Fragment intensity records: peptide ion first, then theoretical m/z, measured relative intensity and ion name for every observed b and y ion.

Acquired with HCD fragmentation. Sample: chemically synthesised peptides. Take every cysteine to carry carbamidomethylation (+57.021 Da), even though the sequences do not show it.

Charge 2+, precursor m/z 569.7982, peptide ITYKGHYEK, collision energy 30
147.113;0.270 [y1]
215.139;0.300 [b2]
276.155;0.120 [y2]
381.201;0.030 [y6++]
432.224;0.030 [b7++]
439.219;0.170 [y3]
462.732;0.460 [y7++]
496.745;0.150 [b8++]
513.256;1.000 [y8++]
576.278;0.080 [y4]
633.299;0.580 [y5]
700.378;0.110 [b6]
761.394;0.390 [y6]
863.441;0.110 [b7]
924.457;0.800 [y7]
992.484;0.210 [b8]
1025.505;0.370 [y8]

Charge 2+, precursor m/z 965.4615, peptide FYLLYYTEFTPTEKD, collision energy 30
262.140;0.090 [y2]
311.139;1.000 [b2]
391.182;0.050 [y3]
424.223;0.570 [b3]
492.230;0.020 [y4]
537.307;0.080 [b4]
589.283;0.660 [y5]
690.330;0.170 [y6]
700.370;0.030 [b5]
837.399;0.100 [y7]
966.441;0.110 [y8]
1067.489;0.190 [y9]
1230.552;0.230 [y10]
1393.616;0.240 [y11]
1506.700;0.110 [y12]
1619.784;0.030 [y13]

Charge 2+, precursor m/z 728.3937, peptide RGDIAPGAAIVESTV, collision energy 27
118.086;0.052 [y1]
219.134;0.428 [y2]
306.166;0.156 [y3]
369.698;0.026 [b8++]
405.217;0.428 [b9++]
435.209;0.104 [y4]
461.759;0.727 [b10++]
511.293;0.559 [b11++]
513.278;0.208 [b5]
534.277;0.117 [y5]
575.814;0.325 [b12++]
610.331;0.169 [b6]
619.330;0.091 [b13++]
647.361;0.052 [y6]
669.854;0.052 [b14++]
738.389;0.091 [b8]
809.426;0.662 [b9]
922.510;1.000 [b10]
943.509;0.052 [y10]
1021.579;0.584 [b11]
1150.621;0.480 [b12]
1237.654;0.195 [b13]